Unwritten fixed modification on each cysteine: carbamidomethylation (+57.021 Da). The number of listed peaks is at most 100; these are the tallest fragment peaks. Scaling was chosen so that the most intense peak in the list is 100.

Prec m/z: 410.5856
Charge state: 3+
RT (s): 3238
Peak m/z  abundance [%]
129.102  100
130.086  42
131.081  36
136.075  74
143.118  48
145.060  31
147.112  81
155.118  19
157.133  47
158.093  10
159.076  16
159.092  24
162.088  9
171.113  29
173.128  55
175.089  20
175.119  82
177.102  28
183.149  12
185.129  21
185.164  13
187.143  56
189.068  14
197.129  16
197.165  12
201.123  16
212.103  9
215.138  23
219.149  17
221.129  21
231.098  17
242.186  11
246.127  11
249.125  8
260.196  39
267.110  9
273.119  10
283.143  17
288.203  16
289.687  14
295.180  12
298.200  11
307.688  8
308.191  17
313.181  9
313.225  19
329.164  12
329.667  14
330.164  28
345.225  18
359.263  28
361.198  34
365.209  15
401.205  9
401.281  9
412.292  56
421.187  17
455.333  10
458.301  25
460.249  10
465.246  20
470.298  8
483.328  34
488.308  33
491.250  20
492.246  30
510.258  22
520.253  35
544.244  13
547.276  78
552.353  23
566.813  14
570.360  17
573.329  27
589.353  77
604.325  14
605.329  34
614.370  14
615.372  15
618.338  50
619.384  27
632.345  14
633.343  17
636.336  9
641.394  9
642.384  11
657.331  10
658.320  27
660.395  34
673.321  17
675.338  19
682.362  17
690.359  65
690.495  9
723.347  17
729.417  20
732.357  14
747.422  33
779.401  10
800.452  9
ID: KLAVASATEVLK, probability 0.99
Formula: C55H100N14O17 | Calculated mass: 1228.7391 Da | Matched intensity: 31% | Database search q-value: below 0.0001 | Neutral mass: 1228.735 Da | Order not fixed by the main ion series: K1-L2
Explained peaks:
147.112  y1
260.196  y2
359.263  y3
488.308  y4
589.353  y5
295.180  y5²⁺
660.395  y6
747.422  y7
242.186  b2
313.225  b3
412.292  b4
483.328  b5
570.360  b6
641.394  b7
129.102  y1-H2O
130.086  y1-NH3
470.298  y4-H2O
642.384  y6-H2O
729.417  y7-H2O
365.209  y7-H2O²⁺
800.452  y8-H2O
552.353  b6-H2O
455.333  a5
615.372  p²⁺
330.164  int TEV
401.205  int ATEV

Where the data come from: Source organism: Cricetulus griseus. Sample details: strain: CHO-K1 (monoclonal antibody producing); material: cells; medium: SFM-II; treatment: 37 °C (no shift). Proteolysis was carried out with trypsin. MS instrument: Orbitrap Eclipse | fragmentation: HCD.